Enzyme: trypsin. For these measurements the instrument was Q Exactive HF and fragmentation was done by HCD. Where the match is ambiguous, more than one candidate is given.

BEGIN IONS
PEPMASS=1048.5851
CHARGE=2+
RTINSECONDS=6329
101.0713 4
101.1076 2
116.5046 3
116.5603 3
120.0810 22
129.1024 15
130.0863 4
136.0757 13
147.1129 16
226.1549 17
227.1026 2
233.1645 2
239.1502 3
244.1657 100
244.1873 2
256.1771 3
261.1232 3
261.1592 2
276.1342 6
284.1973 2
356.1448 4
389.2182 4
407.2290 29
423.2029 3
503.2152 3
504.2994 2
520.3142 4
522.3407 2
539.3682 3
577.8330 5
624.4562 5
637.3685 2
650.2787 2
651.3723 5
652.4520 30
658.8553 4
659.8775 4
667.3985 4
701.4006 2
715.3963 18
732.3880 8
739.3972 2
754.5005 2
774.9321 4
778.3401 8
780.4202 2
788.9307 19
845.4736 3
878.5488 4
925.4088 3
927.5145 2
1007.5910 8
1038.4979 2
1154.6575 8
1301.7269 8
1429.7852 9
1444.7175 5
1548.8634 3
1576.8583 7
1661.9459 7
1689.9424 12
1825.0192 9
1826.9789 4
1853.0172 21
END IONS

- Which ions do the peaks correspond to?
  y1: 147.1129
y2: 244.1657
y3: 407.2290
y4: 520.3142
y11: 1444.7175
b2: 256.1771
b5: 539.3682
b6: 652.4520
b8: 878.5488
b9: 1007.5910
b9 2+: 504.2994
b10: 1154.6575
b10 2+: 577.8330
b11: 1301.7269
b11 2+: 651.3723
b12: 1429.7852
b12 2+: 715.3963
b13: 1576.8583
b13 2+: 788.9307
b14: 1689.9424
b14 2+: 845.4736
b15: 1853.0172
y1-H2O: 129.1024
y1-NH3: 130.0863
y2-H2O: 226.1549
y3-H2O: 389.2182
b2-NH3: 239.1502
b5-NH3: 522.3407
b13-NH3 2+: 780.4202
a6: 624.4562
a13: 1548.8634
a14: 1661.9459
a15: 1825.0192
int PE: 227.1026
int FL-CO: 233.1645
int YP: 261.1232
int FL: 261.1592
int FQ: 276.1342
int LGL: 284.1973
int PEE: 356.1448
int FFQ: 423.2029
int PEEF: 503.2152
int PEEFF: 650.2787
int PEEFFQ: 778.3401
Q immonium: 101.0713
K immonium: 101.1076
F immonium: 120.0810
Y immonium: 136.0757

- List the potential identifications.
  VRLGLIPEEFFQFLYPK, near certain

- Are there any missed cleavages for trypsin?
  The missed-cleavage count is 1, with no cut after R2.

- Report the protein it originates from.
  ATP synthase peripheral stalk subunit b, mitochondrial (Atp5pb, Q9CQQ7), residues 54 to 70.

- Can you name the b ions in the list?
  b2, b5, b6, b8, b9, b10, b11, b12, b13, b14 and b15.

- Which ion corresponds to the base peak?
  Peak m/z 244.1657 -> y2: the last 2 residues (PK), charge 1+.